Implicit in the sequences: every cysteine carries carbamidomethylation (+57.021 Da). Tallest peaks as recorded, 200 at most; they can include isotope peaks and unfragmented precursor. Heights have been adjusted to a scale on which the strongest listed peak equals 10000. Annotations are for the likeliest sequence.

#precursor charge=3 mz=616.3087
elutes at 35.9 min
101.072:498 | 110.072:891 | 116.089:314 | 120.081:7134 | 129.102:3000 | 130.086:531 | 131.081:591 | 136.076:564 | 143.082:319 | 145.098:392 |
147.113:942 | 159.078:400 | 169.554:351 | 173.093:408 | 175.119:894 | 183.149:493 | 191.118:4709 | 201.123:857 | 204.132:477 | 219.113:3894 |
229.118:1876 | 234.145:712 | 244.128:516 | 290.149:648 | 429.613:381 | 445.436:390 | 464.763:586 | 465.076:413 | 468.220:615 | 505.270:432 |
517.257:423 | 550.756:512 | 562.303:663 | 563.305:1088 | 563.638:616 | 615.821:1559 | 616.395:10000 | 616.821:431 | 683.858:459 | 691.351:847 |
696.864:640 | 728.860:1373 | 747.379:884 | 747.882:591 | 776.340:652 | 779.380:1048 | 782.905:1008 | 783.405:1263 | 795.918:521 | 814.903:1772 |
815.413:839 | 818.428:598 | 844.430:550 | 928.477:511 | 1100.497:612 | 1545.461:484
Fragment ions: 147.11 = y(1); 234.15 = y(2); 1100.50 = y(10); 550.76 = y(10)++; 728.86 = y(14)++; 779.38 = y(15)++; 814.90 = y(16)++; 219.11 = b(2); 290.15 = b(3); 129.10 = y(1)-H2O; 130.09 = y(1)-NH3; 691.35 = y(13)-H2O++; 696.86 = y(14)-CH4SO++; 782.91 = y(16)-CH4SO++; 191.12 = a(2); 143.08 = internal AA; 145.10 = internal AT-CO; 173.09 = internal AT; 201.12 = internal SL; 244.13 = internal AAT; 110.07 = imm. H; 120.08 = imm. F; 783.41 = y(16)-CH4SO++ 13C
Proposed peptide: FAATGSLVHHM(+15.99)TGLSSSK (0.90)
Mods: oxidation on M11
Bond coverage: 6 of 17
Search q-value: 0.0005
Protein: Polymerase delta-interacting protein 3 (Poldip3, Q8BG81)
Residues: 201-218
Precursor neutral mass: 1845.904 Da
Residues the ladder does not order: F1-A2, G5-V8, H9-S16

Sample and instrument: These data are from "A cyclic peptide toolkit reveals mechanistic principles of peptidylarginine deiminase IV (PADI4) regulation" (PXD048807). Taxon: Mus musculus. The sample: strain: E14 mouse embryonic stem cells; material: cell lysate; genotype: stable expression of human PADI4; extract: cyclic peptide pull-down. Enzyme used for proteolysis: trypsin. Tandem mass spectra were obtained on Q Exactive by means of HCD fragmentation.